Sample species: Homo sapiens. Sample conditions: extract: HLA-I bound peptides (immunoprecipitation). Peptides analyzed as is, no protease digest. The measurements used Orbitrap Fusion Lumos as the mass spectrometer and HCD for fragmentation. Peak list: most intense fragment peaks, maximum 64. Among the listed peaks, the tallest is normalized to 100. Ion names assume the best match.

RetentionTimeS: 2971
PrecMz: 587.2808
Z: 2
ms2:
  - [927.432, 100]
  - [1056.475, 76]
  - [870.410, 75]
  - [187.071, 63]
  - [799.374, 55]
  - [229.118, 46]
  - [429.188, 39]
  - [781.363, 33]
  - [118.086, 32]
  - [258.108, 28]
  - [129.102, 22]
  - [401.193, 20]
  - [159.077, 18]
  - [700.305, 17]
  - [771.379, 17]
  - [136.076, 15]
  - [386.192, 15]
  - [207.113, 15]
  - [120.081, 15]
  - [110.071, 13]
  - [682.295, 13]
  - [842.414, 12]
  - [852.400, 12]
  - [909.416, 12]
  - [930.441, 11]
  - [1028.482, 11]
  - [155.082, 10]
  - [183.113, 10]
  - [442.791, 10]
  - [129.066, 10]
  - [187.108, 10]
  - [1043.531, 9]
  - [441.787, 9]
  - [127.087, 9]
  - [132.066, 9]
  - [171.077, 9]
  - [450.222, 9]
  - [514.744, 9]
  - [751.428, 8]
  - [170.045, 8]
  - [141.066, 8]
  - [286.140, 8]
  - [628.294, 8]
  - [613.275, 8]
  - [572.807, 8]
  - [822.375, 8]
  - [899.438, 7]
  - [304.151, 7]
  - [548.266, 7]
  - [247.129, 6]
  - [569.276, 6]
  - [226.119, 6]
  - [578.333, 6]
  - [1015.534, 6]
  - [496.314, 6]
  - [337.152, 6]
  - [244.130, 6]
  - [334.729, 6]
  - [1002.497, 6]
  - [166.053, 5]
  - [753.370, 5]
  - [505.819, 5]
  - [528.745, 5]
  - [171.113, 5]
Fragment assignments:
118.086	y1
247.129	y2
304.151	y3
429.188	b4
613.275	b6
700.305	b7
799.374	b8
870.410	b9
927.432	b10
1056.475	b11
528.745	b11++
229.118	y2-H2O
286.140	y3-H2O
682.295	b7-H2O
781.363	b8-H2O
852.400	b9-H2O
909.416	b10-H2O
207.113	a2
401.193	a4
771.379	a8
842.414	a9
899.438	a10
1028.482	a11
129.066	int AG
159.077	int GE-CO
171.113	int VA
187.071	int GE
187.108	int SV
258.108	int AGE
110.071	H immonium
120.081	F immonium
Proposed peptide: SFGHPSSVAGEV
Confidence: 99%
Modified residues: none; Chemical formula: C51H76N14O18; Error: +0.7 ppm; Share of listed intensity explained: 74%; Bonds covered: 7 of 11; Protein match: Carbamoyl-phosphate synthase [ammonia], mitochondrial (CPS1, P31327); Order not shown by the fragments: S1-H4, P5-S6